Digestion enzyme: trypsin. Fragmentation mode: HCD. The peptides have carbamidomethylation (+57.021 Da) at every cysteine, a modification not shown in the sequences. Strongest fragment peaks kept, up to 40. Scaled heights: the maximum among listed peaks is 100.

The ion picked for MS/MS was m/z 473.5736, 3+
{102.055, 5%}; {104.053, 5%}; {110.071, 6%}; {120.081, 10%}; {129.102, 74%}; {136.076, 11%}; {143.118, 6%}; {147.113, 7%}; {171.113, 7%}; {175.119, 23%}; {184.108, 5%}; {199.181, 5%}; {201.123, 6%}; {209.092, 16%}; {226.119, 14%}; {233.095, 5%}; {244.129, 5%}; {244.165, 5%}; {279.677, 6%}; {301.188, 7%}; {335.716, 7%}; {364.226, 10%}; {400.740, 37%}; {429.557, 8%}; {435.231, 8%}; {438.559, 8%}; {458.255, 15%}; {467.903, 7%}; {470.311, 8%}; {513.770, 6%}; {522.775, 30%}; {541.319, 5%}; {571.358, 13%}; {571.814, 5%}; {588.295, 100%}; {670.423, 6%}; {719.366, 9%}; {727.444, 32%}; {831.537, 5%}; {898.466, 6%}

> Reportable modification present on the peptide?
No modifications to list.

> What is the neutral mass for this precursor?
1417.699 Da, which is the difference m/z − 1.00728 multiplied by 3.

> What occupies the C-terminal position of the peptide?
It is arginine (R).

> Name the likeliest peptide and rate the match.
1. DKMEDIERQVR - 0.99

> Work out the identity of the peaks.
Imm-E at 102.06, Imm-M at 104.05, y1+ at 175.12, b2-H2O+ at 226.12, b2+ at 244.13, y4++ at 279.68, y6++ at 400.74, y10+++ at 435.23, y7++ at 458.26, precursor-NH3+++ at 467.90, y8-H2O++ at 513.77, y8++ at 522.78, y4-NH3+ at 541.32, y9++ at 588.30, y7-NH3+ at 898.47